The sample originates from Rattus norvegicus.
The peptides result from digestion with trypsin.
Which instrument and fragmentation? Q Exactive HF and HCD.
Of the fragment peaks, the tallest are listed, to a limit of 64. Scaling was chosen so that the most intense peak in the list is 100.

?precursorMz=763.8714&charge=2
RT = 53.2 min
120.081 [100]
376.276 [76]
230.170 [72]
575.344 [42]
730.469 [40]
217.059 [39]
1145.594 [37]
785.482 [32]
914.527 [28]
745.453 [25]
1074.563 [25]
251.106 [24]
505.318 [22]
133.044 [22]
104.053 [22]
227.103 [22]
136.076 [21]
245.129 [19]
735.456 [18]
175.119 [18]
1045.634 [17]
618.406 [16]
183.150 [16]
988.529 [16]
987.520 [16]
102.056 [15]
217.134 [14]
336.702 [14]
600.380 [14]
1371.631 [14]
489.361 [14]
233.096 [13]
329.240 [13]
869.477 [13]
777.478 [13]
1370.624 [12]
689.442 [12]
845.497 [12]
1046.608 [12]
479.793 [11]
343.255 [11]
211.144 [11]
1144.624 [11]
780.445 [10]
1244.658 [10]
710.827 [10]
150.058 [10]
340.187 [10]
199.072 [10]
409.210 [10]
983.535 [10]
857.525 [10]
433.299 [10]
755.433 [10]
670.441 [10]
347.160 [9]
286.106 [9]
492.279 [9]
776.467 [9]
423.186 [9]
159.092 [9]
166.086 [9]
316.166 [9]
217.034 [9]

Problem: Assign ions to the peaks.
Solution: 150.058 y1; 251.106 y2; 343.255 b1; 575.344 b3; 785.482 b5; 914.527 b6; 1074.563 b7; 1145.594 b8; 233.096 y2-H2O; 340.187 internal PIE; 102.056 immonium E; 104.053 immonium M; 133.044 immonium C(cam); 230.170 tag ion

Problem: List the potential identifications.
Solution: (tmt)-LMTPIEC(cam)AMTM
ID confidence: confident, 99%

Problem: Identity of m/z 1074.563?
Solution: m/z 1074.563 is labelled b7, which refers to the first 7 residues (LMTPIEC), charge 1+.